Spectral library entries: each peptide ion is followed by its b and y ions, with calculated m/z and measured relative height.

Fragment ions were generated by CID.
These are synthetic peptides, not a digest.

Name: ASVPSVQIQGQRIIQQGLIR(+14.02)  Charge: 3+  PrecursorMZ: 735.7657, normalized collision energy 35
648.399 3 y11++
682.886 20 b13++
712.428 3 y12++
768.970 3 y13++
833.000 8 y14++
882.534 1 y15++
926.050 4 y16++
974.576 100 y17++

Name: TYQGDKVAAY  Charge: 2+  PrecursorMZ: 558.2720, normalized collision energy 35
182.081 45 y1
253.118 31 y2
265.118 34 b2
324.155 9 y3
347.164 2 b6++
393.177 20 b3
423.224 10 y4
426.217 68 y8++
432.217 6 b8++
450.198 9 b4
467.735 48 b9++
507.748 8 y9++
551.319 7 y5
565.225 7 b5
666.346 5 y6
693.320 8 b6
723.367 71 y7
792.389 22 b7
851.426 75 y8
863.426 53 b8
934.463 100 b9

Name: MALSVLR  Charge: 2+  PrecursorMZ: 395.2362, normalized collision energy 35
175.119 29 y1
203.085 40 b2
288.203 8 y2
294.197 7 y5++
316.169 20 b3
387.271 13 y3
403.201 2 b4
474.303 49 y4
502.269 2 b5
587.388 100 y5
658.425 28 y6

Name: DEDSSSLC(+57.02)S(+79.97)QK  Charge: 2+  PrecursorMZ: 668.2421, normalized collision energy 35
245.077 48 b2
275.171 6 y2
358.146 4 y5++
360.104 47 b3
401.662 3 y6++
442.170 65 y3
445.178 10 y7++
447.136 35 b4
488.694 13 y8++
534.168 24 b5
546.207 34 y9++
602.200 100 y4
610.729 75 y10++
621.200 52 b6
715.284 46 y5
734.284 41 b7
802.316 78 y6
889.349 80 y7
894.315 48 b8
976.381 58 y8
1061.313 3 b9
1091.407 62 y9
1189.371 4 b10

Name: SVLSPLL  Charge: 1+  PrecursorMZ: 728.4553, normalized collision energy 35
245.186 4 y2
342.239 100 y3
387.224 6 b4
429.271 41 y4
484.277 5 b5
542.355 20 y5
597.361 42 b6

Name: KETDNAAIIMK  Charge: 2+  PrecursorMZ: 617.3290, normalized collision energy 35
258.145 23 b2
278.153 51 y2
288.183 3 y5++
294.635 2 b5++
323.701 2 y6++
330.153 3 b6++
359.193 3 b3
380.723 1 y7++
391.237 100 y3
422.214 9 b8++
438.236 2 y8++
474.219 9 b4
488.760 5 y9++
504.321 41 y4
544.276 15 b10++
553.282 15 y10++
575.359 33 y5
588.262 36 b5
646.396 64 y6
659.299 17 b6
730.337 26 b7
760.439 2 y7
843.421 97 b8
875.466 4 y8
956.505 76 b9
976.513 1 y9
1087.545 58 b10
1105.556 4 y10

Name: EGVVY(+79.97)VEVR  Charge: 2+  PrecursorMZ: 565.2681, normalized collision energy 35
175.119 4 y1
187.071 3 b2
274.187 12 y2
286.140 9 b3
385.208 4 b4
403.230 15 y3
422.702 82 y6++
472.236 21 y7++
500.747 2 y8++
502.298 54 y4
628.238 3 b5
727.306 3 b6
745.328 100 y5
844.396 38 y6
856.349 6 b7
943.465 1 y7
955.417 3 b8

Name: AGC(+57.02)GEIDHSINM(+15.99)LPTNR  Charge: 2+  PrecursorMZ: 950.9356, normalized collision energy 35
475.161 9 b5
487.262 100 y4
487.758 17 y8++
588.245 9 b6
600.346 30 y5
703.272 22 b7
713.859 9 y12++
747.382 17 y6
806.891 13 y14++
840.331 57 b8
861.425 57 y7
886.906 17 y15++
915.417 13 y16++
927.362 30 b9
974.509 26 y8
1040.447 30 b10
1061.541 61 y9
1154.490 17 b11
1198.600 70 y10
1301.525 17 b12
1313.627 39 y11
1414.609 74 b13
1426.711 13 y12
1726.752 9 b16

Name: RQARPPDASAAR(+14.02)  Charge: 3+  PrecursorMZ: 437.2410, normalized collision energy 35
189.135 12 y1
256.656 9 b4++
260.172 2 y2
285.167 3 b2
331.209 5 y3
351.182 5 y7++
353.709 2 b6++
356.204 4 b3
399.709 27 y8++
411.222 100 b7++
418.241 23 y4
446.741 1 b8++
477.759 4 y9++
489.278 69 y5
490.257 12 b9++
512.305 10 b4
513.278 11 y10++
525.776 13 b10++
561.294 39 b11++
577.307 29 y11++
604.305 6 y6
701.358 7 y7
798.410 8 y8

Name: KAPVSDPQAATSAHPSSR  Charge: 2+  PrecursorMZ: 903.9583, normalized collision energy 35
446.236 20 y4
447.738 1 b9++
483.293 1 b5
583.295 7 y5
598.320 41 b6
605.302 6 y12++
654.332 4 y6
662.816 2 y13++
695.372 2 b7
706.332 4 y14++
741.364 7 y7
804.392 49 y16++
823.431 3 b8
839.911 25 y17++
842.411 5 y8
913.449 6 y9
965.505 4 b10
984.486 3 y10
1066.553 1 b11
1112.544 1 y11
1209.597 100 y12
1224.622 3 b13
1324.624 4 y13
1361.681 12 b14
1411.656 5 y14
1607.777 2 y16

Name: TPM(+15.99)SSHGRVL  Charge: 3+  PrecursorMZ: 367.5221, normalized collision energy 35
199.108 9 b2
291.180 4 y5++
329.137 6 b6++
346.143 100 b3
357.647 4 b7++
378.212 15 y7++
444.293 15 y4
451.729 51 y8++
485.232 4 b9++
500.256 91 y9++

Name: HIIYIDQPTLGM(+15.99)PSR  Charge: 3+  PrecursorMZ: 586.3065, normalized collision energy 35
175.119 2 y1
251.150 11 b2
262.151 1 y2
282.134 1 y5++
320.694 3 b5++
338.676 3 y6++
359.204 26 y3
364.234 5 b3
378.208 10 b6++
437.726 100 y8++
442.237 12 b7++
490.764 5 b8++
501.755 6 y9++
506.239 11 y4
527.298 16 b4
541.287 24 b9++
559.269 24 y10++
563.261 87 y5
597.830 8 b10++
615.811 2 y11++
626.340 15 b11++
640.382 24 b5
676.345 16 y6
699.858 42 b12++
748.384 12 b13++
753.885 3 y13++
755.409 36 b6
777.392 8 y7
791.900 2 b14++
810.427 1 y14++
874.445 29 y8
883.467 68 b7
1081.568 4 b9

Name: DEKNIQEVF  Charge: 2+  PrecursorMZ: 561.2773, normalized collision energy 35
166.086 5 y1
245.077 2 b2
265.155 5 y2
364.682 1 b6++
373.172 3 b3
394.197 6 y3
429.204 20 b7++
478.738 100 b8++
503.764 1 y8++
522.256 7 y4
600.299 8 b5
728.357 13 b6
749.383 2 y6
857.400 26 b7
877.478 3 y7
956.468 33 b8

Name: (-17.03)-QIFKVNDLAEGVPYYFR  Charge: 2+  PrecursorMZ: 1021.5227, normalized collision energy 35
322.187 1 y2
485.251 4 y3
500.287 3 b4
571.298 3 b10++
599.355 13 b5
607.814 1 y10++
648.314 3 y4
649.343 1 b12++
713.398 6 b6
745.367 100 y5
771.883 3 y13++
779.401 2 b14++
828.425 20 b7
835.930 10 y14++
844.435 7 y6
901.457 40 y7
909.465 10 y15++
934.467 1 b16++
941.509 4 b8
966.007 4 y16++
1012.546 13 b9
1030.499 16 y8
1101.536 29 y9
1141.589 6 b10
1198.610 3 b11
1214.620 36 y10
1297.679 19 b12
1329.647 10 y11
1394.731 1 b13
1443.690 34 y12
1542.759 12 y13
1557.795 2 b14
1720.858 2 b15
1867.927 2 b16